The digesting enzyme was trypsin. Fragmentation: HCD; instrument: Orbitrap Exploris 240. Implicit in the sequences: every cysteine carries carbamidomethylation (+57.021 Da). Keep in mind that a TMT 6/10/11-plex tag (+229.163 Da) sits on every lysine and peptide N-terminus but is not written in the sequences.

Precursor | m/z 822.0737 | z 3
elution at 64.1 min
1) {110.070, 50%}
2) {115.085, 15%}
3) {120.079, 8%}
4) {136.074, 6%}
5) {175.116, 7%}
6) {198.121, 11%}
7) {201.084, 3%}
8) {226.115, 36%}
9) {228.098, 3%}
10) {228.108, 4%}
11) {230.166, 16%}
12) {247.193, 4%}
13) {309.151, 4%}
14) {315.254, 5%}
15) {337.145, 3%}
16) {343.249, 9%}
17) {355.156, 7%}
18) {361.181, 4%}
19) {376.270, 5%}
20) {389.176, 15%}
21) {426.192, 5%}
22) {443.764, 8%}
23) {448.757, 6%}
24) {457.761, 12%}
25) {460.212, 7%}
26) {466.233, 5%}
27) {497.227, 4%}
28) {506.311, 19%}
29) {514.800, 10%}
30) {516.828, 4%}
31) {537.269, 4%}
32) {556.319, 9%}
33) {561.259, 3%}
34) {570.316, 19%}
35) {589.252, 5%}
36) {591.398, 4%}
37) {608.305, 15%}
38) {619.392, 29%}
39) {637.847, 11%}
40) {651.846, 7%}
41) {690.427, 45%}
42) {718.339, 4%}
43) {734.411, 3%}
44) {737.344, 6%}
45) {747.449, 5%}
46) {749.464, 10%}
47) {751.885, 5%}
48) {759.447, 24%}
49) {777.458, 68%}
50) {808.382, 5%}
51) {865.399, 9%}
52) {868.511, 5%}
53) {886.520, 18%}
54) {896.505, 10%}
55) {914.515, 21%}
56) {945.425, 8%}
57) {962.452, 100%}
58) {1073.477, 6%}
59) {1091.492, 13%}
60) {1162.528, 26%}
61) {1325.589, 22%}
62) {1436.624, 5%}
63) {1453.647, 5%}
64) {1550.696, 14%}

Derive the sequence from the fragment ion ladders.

The precursor at m/z 822.0737, charge 3+, has a neutral mass of 2463.199 Da.

y series read C-terminus first; origin at water plus a proton (19.018):
y1 175.116: +156.098 = R
y ion 466.233: +291.117 = perhaps Q + Y (order unknown)
y ion 537.269: +71.036 = A
y ion 608.305: +71.036 = A
y ion 737.344: +129.039 = E
y ion 808.382: +71.038 = A
y ion 865.399: +57.017 = G
y ion 962.452: +97.053 = P
y ion 1091.492: +129.040 = E
y ion 1162.528: +71.036 = A
y ion 1325.589: +163.061 = Y
y ion 1453.647: +128.058 = Q
y ion 1550.696: +97.049 = P
Between the last y ion and the whole peptide (MH+): 913.51 = unidentified residues

The b-ion series, read from the N-terminus, with a start of 1.007 (one proton):
b1 343.249: +342.242 = L/I with the terminal +229.16
b2 506.311: +163.062 = Y
b3 619.392: +113.081 = L/I
b4 690.427: +71.035 = A
b5 777.458: +87.031 = S
b6 914.515: +137.057 = H

These singly charged ions give only part of the sequence: LYLASHPQYAEPGAEAA<291.117>R. L is written for L/I.

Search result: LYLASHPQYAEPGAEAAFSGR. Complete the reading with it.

Gap 291.117 -> FSG (291.122)
The whole peptide comes to 2463.239 Da, against 2463.199 measured.

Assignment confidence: firm
Fragment matches:
| m/z | ion |
|---|---|
| 962.452 | y10 |
| 777.458 | b5 |
| 110.070 | immonium H |
| 690.427 | b4 |
| 226.115 | int. PQ |
| 619.392 | b3 |
| 1162.528 | y12 |
| 759.447 | b5-H2O |
| 1325.589 | y13 |
| 914.515 | b6 |
| 570.316 | b8^2 |
| 506.311 | b2 |
| 886.520 | a6 |
| 230.166 | whole tag |
| 389.176 | int. PQY |
| 608.305 | y6 |
| 1550.696 | y15 |
| 1091.492 | y11 |
| 457.761 | b6^2 |
| 198.121 | int. PQ-CO |
| 896.505 | b6-H2O |
| 749.464 | a5 |
| 865.399 | y9 |
| 343.249 | b1 |
| 945.425 | y10-NH3 |
| 120.079 | immonium F |
| 460.212 | int. PQYA |
| 651.846 | b9^2 |
| 355.156 | int. AEPG |
| 175.116 | y1 |
| 1073.477 | y11-H2O |
| 448.757 | b6-H2O^2 |
| 136.074 | immonium Y |
| 737.344 | y7 |
| 315.254 | a1 |
| 1436.624 | y14-NH3 |
| 808.382 | y8 |
| 426.192 | int. PGAEA |
| 751.885 | b11^2 |
| 1453.647 | y14 |
| 589.252 | int. PQYAE |
| 466.233 | y4 |
| 497.227 | int. PGAEAA |
| 591.398 | a3 |
| 537.269 | y5 |
| 201.084 | int. AE |